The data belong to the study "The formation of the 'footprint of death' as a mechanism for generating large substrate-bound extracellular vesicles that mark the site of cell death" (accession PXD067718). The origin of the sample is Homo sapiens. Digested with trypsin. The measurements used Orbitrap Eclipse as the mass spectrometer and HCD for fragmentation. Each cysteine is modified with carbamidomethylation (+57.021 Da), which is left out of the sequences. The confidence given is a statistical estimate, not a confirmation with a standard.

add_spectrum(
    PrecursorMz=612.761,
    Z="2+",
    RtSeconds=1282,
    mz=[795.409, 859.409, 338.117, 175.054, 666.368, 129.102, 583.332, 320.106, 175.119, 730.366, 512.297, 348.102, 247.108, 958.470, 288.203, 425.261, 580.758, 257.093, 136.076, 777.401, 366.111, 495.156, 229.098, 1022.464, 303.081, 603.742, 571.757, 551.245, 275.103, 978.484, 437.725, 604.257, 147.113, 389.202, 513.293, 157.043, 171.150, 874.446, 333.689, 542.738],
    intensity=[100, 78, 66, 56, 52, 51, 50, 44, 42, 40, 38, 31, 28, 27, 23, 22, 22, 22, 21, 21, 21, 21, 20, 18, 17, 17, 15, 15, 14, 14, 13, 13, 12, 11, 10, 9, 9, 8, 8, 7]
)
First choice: (+42.01)-CYEM(+15.99)ASHLR - probable, 90%
Molecular formula: C50H77N15O17S2; Theoretical neutral mass: 1223.5063 Da; Explained intensity: 66%; Bonds covered: 8 of 8; From protein: Profilin-1 (PFN1, P07737); Organism: Homo sapiens; Neutral mass: 1223.507 Da; Order not fixed by the main ion series: none
Peak labels: [(136.076, "imm. Y"), (175.054, "a1"), (175.119, "y1"), (288.203, "y2"), (338.117, "a2"), (348.102, "b2-18"), (366.111, "b2"), (425.261, "y3"), (495.156, "b3"), (512.297, "y4"), (580.758, "precursor-64^2"), (583.332, "y5"), (666.368, "y6-64"), (730.366, "y6"), (795.409, "y7-64"), (859.409, "y7"), (958.470, "y8-64"), (1022.464, "y8")]